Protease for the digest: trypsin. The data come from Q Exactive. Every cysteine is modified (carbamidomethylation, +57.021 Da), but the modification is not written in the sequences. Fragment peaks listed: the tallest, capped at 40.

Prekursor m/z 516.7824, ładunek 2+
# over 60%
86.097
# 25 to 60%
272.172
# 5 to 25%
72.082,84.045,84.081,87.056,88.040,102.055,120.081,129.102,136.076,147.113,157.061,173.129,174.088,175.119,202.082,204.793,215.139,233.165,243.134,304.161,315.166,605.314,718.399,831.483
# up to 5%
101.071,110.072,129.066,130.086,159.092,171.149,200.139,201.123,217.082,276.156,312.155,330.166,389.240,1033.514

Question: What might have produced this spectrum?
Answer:
#1 NSLLSELEK 99%

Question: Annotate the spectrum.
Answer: 147.113 is y1+; 276.156 is y2+; 389.240 is y3+; 605.314 is y5+; 718.399 is y6+; 831.483 is y7+; 202.082 is b2+; 315.166 is b3+; 129.102 is y1-H2O+; 130.086 is y1-NH3+; 87.056 is a1+; 174.088 is a2+; 173.129 is SL-CO internal; 201.123 is SL internal; 215.139 is EL-CO internal; 217.082 is SE internal; 243.134 is EL internal; 312.155 is LSE-H2O internal; 330.166 is LSE internal; 84.045 is imm E-H2O; 84.081 is imm K-NH3; 86.097 is imm L/I; 102.055 is imm E

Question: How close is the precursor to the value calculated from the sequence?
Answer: Calculation gives m/z 516.7822, hence an error of +0.3 ppm.